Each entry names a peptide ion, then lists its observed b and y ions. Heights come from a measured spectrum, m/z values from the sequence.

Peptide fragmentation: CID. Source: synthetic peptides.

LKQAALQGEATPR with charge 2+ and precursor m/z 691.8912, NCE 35
242.186   17 b2+, 272.172   28 y2+, 313.205   3 b6++, 370.245   20 b3+
373.219   24 y3+, 379.693   1 y7++, 436.235   1 y8++, 441.282   12 b4+
444.257   30 y4+, 470.267   1 b9++, 471.754   1 y9++, 507.272   1 y10++
512.319   28 b5+, 556.309   1 b11++, 571.302   13 y11++, 573.299   12 y5+
604.835   1 b12++, 625.403   52 b6+, 630.321   100 y6+, 635.349   39 y12++
753.462   38 b7+, 758.379   79 y7+, 810.483   7 b8+, 871.463   87 y8+
939.526   23 b9+, 942.500   62 y9+, 1010.563   27 b10+, 1013.537   87 y10+
1111.611   38 b11+, 1141.596   92 y11+, 1208.663   2 b12+

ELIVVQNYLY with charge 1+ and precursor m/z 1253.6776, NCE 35
356.218   1 b3+, 455.286   3 b4+, 458.229   1 y3+, 554.355   7 b5+
572.271   2 y4+, 682.413   14 b6+, 700.330   21 y5+, 796.456   9 b7+
799.398   11 y6+, 898.467   6 y7+, 959.520   77 b8+, 1011.551   4 y8+
1072.604   100 b9+, 1124.635   1 y9+

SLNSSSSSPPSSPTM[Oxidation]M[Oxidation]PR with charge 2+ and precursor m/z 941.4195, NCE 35
272.172   1 y2+, 315.166   1 b3+, 402.198   1 b4+, 419.207   2 y3+
489.230   1 b5+, 566.760   3 y10++, 576.262   1 b6+, 610.276   2 y11++
663.294   2 b7+, 667.290   1 y5+, 697.308   9 y13++, 740.824   1 y14++
750.326   11 b8+, 764.343   22 y6+, 784.340   2 y15++, 841.361   3 y16++
847.379   1 b9+, 851.375   9 y7+, 944.432   1 b10+, 1031.464   3 b11+
1035.460   5 y9+, 1118.496   8 b12+, 1132.513   100 y10+, 1215.549   1 b13+
1219.545   12 y11+, 1306.577   5 y12+, 1316.596   1 b14+, 1393.609   4 y13+
1463.632   1 b15+, 1480.641   2 y14+, 1567.673   1 y15+, 1610.667   1 b16+
1681.716   1 y16+, 1707.720   1 b17+

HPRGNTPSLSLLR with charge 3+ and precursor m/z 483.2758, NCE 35
175.119   2 y1+, 196.114   1 b3++, 201.147   1 y3++, 235.119   1 b2+
244.663   1 y4++, 281.646   1 b5++, 288.203   2 y2+, 301.205   2 y5++
332.170   7 b6++, 344.721   1 y6++, 380.696   2 b7++, 391.220   1 b3+
393.248   19 y7++, 401.287   4 y3+, 424.212   9 b8++, 443.771   1 y8++
448.242   2 b4+, 488.319   7 y4+, 500.793   1 y9++, 524.270   4 b10++
529.304   4 y10++, 562.284   2 b5+, 580.812   2 b11++, 601.403   8 y5+
607.354   2 y11++, 637.354   2 b12++, 655.881   100 y12++, 663.332   3 b6+
688.435   8 y6+, 760.385   1 b7+, 785.488   9 y7+, 847.417   1 b8+
886.536   1 y8+, 960.501   1 b9+, 1000.579   1 y9+, 1047.533   1 b10+
1057.600   1 y10+, 1160.617   1 b11+

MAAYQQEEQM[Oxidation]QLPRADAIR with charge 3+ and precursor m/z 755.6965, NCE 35
273.156   1 y5++, 274.122   10 b3+, 288.203   2 y2+, 351.206   2 y6++
359.240   10 y3+, 399.733   35 y7++, 437.185   9 b4+, 456.275   15 y8++
474.267   5 y4+, 520.304   14 y9++, 545.304   4 y5+, 565.244   19 b5+
593.822   23 y10++, 657.851   30 y11++, 693.302   20 b6+, 701.405   13 y6+
786.894   73 y13++, 798.458   6 y7+, 822.345   16 b7+, 850.923   100 y14++
860.893   8 b14++, 896.411   17 b15++, 911.542   13 y8+, 914.952   82 y15++
951.388   16 b8+, 953.925   14 b16++, 996.484   72 y16++, 1032.002   48 y17++
1039.601   4 y9+, 1045.985   7 b18++, 1067.521   16 y18++, 1079.446   2 b9+
1186.636   1 y10+, 1226.482   2 b10+, 1314.695   1 y11+, 1354.540   3 b11+
1467.624   7 b12+, 1564.677   1 b13+

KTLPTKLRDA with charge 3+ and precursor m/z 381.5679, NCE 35
181.095   1 y3++, 205.082   1 y2+, 220.647   1 b4++, 230.150   1 b2+
237.637   4 y4++, 271.171   1 b5++, 301.685   7 y5++, 335.218   1 b6++
343.234   2 b3+, 352.208   60 y6++, 361.183   15 y3+, 391.760   2 b7++
400.735   38 y7++, 440.287   1 b4+, 457.277   27 y8++, 469.811   1 b8++
474.267   33 y4+, 507.801   100 y9++, 527.324   3 b9++, 541.334   3 b5+
602.362   5 y5+, 669.429   1 b6+, 703.410   1 y6+, 782.513   1 b7+
800.462   5 y7+

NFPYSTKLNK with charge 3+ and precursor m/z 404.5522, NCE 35
131.081   1 y2++, 147.113   1 y1+, 251.671   1 y4++, 261.156   1 y2+
262.119   10 b2+, 302.195   1 y5++, 345.711   1 y6++, 359.171   1 b3+
374.240   1 y3+, 419.708   1 b7++, 427.243   4 y7++, 475.769   100 y8++
476.250   100 b8++, 502.335   1 y4+, 522.235   1 b4+, 533.272   1 b9++
549.303   5 y9++, 603.382   1 y5+, 609.267   1 b5+, 690.414   1 y6+
710.314   1 b6+, 838.409   1 b7+, 853.478   1 y7+, 951.493   1 b8+
1065.536   1 b9+